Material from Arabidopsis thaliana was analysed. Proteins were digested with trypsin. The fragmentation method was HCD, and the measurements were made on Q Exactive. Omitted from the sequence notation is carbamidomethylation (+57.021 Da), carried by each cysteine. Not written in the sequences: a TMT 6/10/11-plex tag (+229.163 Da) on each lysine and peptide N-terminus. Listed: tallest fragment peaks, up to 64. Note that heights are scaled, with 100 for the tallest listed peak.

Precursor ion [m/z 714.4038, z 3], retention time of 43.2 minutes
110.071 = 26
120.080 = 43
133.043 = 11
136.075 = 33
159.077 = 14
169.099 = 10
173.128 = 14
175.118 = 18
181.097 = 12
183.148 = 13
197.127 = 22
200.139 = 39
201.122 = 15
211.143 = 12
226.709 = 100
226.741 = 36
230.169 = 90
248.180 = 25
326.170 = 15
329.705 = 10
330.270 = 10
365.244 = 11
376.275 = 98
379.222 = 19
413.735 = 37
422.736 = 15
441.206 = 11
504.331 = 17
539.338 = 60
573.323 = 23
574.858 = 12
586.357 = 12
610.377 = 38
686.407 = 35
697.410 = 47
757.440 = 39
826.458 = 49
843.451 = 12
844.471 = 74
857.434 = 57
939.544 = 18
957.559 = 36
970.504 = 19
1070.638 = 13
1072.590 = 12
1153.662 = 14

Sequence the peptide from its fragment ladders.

Converting the precursor at m/z 714.4038 (3+) to neutral mass gives 2140.190 Da.

y ions, from the C-terminus, starting at water plus a proton (19.018):
y1 376.275: +357.257 = K(+229.16)
y2 539.338: +163.063 = Y
y3 610.377: +71.039 = A
y4 697.410: +87.033 = S
y5 857.434: +160.024 = C(+57.02)
y6 970.504: +113.070 = L/I
From the end of the y ladder to the whole peptide (MH+): 1170.69 = a stretch of undetermined residues

b series, N-terminal residue first, counted from a proton (1.007):
b? 573.323: +572.316 = a stretch of undetermined residues
b? 686.407: +113.084 = L/I
b? 757.440: +71.033 = A
b? 844.471: +87.031 = S
b? 957.559: +113.088 = L/I
b? 1070.638: +113.079 = L/I

b 1070.638 plus y 970.504 differs from the neutral mass plus two protons by 101.06 = T

Sequence with mass gaps: [572.316 Da]LASLLTLCSAYK. Read L as L or I.

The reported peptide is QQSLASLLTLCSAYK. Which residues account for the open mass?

572.316 = [+229.1629]-QQS (calculated 572.312)
Total: 2140.197 Da calculated, 2140.190 Da from the precursor.

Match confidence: confident
Interpreted peaks: 133.043 imm(C(cam)), 136.075 imm(Y), 159.077 int(AS), 173.128 int(SL-CO), 201.122 int(SL), 230.169 whole tag, 376.275 y1, 539.338 y2, 573.323 b3, 610.377 y3, 686.407 b4, 697.410 y4, 757.440 b5, 826.458 b6-H2O, 844.471 b6, 857.434 y5, 939.544 b7-H2O, 957.559 b7, 970.504 y6, 1070.638 b8, 1153.662 b9-H2O